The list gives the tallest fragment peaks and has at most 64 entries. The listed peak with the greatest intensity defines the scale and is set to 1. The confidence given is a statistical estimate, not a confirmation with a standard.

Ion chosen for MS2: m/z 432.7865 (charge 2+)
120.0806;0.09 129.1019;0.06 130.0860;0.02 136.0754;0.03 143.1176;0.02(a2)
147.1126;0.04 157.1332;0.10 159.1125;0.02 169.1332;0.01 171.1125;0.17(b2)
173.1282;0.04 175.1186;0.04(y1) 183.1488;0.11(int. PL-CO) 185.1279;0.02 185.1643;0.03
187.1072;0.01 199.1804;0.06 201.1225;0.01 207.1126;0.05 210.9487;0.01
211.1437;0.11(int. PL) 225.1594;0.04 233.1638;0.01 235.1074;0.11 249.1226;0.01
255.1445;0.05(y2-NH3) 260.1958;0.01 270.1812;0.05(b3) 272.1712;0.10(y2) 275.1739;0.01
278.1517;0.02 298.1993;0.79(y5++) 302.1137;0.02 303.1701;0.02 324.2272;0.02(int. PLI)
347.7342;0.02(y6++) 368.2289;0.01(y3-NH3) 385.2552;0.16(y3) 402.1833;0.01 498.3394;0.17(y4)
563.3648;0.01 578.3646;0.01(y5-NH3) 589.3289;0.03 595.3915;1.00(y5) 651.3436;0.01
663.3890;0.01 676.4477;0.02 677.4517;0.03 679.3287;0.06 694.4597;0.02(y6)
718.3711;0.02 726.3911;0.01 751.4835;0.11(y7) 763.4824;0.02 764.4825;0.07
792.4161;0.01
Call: LGVPLIPR [99%]
Chemical formula: C41H73N11O9
Calculated mass: 863.5593 Da
Cleavages seen: 7 of 7
Observed mass: 863.558 Da
Residues the ladder does not order: none

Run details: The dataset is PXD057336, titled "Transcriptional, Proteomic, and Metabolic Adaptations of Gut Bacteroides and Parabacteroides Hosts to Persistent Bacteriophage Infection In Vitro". Proteolysis: trypsin. Recorded with HCD fragmentation (instrument: Orbitrap Exploris 480).